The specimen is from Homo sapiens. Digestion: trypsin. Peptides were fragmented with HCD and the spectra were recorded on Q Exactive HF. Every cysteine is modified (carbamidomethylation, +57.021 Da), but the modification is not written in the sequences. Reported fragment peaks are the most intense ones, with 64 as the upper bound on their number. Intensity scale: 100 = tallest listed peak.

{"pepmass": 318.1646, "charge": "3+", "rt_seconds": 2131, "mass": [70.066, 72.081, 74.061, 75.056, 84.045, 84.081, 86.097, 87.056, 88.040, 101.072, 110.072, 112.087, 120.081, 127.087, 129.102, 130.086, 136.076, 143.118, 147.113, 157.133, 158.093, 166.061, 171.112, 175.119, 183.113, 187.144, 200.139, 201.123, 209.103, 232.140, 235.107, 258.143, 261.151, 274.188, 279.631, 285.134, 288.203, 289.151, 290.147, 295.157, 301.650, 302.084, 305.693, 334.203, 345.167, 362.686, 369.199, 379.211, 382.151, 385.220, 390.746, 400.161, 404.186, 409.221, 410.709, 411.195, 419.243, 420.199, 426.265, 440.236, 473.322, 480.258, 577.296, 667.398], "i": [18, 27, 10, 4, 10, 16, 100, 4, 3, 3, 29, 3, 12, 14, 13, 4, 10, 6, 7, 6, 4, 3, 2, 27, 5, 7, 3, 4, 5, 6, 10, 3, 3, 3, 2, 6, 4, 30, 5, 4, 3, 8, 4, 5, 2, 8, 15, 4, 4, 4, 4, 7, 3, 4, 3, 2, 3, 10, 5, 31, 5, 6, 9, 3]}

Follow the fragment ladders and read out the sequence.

Precursor (3+) at m/z 318.1646: neutral mass 951.472 Da.

From the C-terminus, the y series, with water plus one proton (19.018) as its origin:
y1 175.119: +156.101 = R
y2 232.140: +57.021 = G
y3 369.199: +137.059 = H
y4 440.236: +71.037 = A
y5 577.296: +137.060 = H
From the last y ion to the whole peptide (MH+): 375.18 = an unassigned stretch

These singly charged ions give only part of the sequence: {375.18}HAHGR.

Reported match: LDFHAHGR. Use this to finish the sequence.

The gap of 375.18 is LDF, calculated 375.179.
Calculated mass 951.467 Da; observed 951.472 Da.

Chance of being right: 99%
Peak annotations:
86.097,Imm-L/I
440.236,y(4)
289.151,y(5)^2+
110.072,Imm-H
175.119,y(1)
369.199,y(3)
120.081,Imm-F
420.199,y(7)^2+
577.296,y(5)
362.686,y(6)^2+
400.161,DFH internal
232.140,y(2)
285.134,FH internal
209.103,HA internal
201.123,a(2)
158.093,y(1)-NH3
88.040,Imm-D
112.087,Imm-R-NH3
411.195,y(7)-H2O^2+